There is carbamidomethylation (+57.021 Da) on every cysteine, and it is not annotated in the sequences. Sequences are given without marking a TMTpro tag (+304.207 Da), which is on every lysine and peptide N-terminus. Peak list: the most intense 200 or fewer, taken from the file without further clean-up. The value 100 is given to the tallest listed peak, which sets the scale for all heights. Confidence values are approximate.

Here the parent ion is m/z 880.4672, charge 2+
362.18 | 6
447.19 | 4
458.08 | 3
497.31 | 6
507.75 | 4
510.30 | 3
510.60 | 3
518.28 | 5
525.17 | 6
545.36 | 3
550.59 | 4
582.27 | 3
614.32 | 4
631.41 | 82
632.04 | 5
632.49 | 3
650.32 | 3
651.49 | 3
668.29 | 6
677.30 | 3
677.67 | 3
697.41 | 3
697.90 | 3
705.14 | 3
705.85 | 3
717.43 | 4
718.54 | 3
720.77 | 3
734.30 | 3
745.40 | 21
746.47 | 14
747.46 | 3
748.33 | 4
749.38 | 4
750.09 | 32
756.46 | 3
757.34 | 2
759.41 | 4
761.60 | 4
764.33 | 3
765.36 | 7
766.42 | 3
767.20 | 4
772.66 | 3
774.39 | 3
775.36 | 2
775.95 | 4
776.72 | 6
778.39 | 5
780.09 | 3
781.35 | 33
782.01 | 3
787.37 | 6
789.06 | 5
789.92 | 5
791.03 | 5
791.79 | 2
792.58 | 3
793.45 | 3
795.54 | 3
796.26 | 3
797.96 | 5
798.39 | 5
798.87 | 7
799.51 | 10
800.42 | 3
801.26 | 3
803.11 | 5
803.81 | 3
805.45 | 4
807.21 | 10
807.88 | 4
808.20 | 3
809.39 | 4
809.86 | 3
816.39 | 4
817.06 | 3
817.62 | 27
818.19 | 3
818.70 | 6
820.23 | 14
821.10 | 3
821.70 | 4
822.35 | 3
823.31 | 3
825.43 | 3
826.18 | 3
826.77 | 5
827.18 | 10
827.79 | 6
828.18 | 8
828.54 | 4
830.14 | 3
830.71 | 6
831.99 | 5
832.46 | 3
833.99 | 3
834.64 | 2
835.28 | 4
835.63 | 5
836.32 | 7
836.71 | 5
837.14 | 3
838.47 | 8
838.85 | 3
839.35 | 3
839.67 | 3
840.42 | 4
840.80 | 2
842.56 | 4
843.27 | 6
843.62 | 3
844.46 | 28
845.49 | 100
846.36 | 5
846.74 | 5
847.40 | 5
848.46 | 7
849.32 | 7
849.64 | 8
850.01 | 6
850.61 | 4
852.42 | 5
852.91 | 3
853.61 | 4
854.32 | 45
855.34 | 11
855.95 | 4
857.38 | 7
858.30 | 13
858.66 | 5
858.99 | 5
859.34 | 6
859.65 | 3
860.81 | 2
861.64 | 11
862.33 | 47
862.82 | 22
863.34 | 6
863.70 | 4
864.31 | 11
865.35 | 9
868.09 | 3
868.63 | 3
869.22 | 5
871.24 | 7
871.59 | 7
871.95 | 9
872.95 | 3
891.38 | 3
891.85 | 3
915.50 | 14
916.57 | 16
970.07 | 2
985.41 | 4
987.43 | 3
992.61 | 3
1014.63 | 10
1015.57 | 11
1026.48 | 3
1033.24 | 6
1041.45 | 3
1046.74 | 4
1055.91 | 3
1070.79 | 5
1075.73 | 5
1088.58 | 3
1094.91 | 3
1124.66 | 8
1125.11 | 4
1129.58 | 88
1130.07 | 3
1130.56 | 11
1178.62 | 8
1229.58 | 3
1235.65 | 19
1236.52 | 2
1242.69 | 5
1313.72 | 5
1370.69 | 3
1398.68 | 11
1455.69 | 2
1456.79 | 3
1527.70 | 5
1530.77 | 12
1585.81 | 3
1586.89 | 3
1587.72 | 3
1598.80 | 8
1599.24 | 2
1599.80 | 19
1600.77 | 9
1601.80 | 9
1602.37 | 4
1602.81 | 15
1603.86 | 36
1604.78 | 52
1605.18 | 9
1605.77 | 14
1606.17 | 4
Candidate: GYGYVAVDLAGTNR [99%]
Mods: only the fixed ones; Elemental formula: C72[13C]7H123N19[15N]2O24; Mass error: -1.5 ppm; Bonds covered: 12 of 13; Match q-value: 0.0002; From protein: Xaa-Pro dipeptidyl-peptidase C-terminal domain-containing protein (KY5_7108, A0A291QKT7); Location: 146-159; Neutral mass: 1758.920 Da; Stretches of unproven order: T12-N13
Ion assignments:
y4 447.19
y5 518.28
y6 631.41
y8 845.49
y9 916.57
y10 1015.57
y11 1178.62
y12 1235.65
y13 1398.68
b1 362.18
b3 582.27
b4 745.40
b5 844.46
b6 915.50
b7 1014.63
b8 1129.58
b9 1242.69
b10 1313.72
b11 1370.69
b13 1585.81
a2 497.31
a4 717.43
y8 13C 846.36
y12 13C 1236.52
b13 13C 1586.89

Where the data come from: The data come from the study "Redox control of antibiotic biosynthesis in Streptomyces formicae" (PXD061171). Species: Streptomyces formicae. Sample conditions: material: whole-cell biomass; medium: SFM agar; time: 5 days growth. Protein cleavage by trypsin. Acquisition: CID on Orbitrap Eclipse. The fragment scans are low resolution (about ±0.5 m/z).